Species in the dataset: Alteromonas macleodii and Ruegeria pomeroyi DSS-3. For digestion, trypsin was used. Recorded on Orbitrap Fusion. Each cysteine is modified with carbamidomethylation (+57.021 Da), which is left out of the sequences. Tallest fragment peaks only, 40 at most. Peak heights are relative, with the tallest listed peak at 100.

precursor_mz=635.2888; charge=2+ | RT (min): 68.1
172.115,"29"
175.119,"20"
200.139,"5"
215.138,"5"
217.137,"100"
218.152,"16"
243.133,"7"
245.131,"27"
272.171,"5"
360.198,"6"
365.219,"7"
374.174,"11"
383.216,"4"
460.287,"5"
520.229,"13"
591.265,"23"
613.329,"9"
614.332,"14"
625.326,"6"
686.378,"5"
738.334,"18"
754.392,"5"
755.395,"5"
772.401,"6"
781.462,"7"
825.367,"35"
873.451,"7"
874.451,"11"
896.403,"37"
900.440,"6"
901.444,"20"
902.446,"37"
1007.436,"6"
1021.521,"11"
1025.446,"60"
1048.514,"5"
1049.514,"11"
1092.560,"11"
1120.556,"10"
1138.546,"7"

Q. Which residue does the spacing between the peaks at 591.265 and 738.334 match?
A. The difference is 147.069, which corresponds to phenylalanine (F), residue mass 147.068.

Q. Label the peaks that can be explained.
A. y1 +R = 175.119, y3 +AN = 360.198, y4 +C = 520.229, y5 +A = 591.265, y6 +F = 738.334, y7 +S = 825.367, y8 +A = 896.403, y9 +E = 1025.446, b2 +MI = 245.131, b3 +E = 374.174, y9-H2O = 1007.436, a2 = 217.137, internal IE-CO = 215.138, internal IE = 243.133

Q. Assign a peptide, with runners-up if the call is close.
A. MIEASFACANR
Match confidence: 99%
Other contenders: none in contention

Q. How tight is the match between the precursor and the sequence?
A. The calculated m/z equals 635.2894; accordingly, the error equals -0.9 ppm.

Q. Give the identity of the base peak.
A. The peak at m/z 217.137 is a2: the first 2 residues (MI), charge 1+, minus CO.

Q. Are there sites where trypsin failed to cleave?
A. None present.

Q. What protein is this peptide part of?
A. Peptidyl-dipeptidase, putative (SPO0414, Q5LWC8, Ruegeria pomeroyi), residues 361 to 371.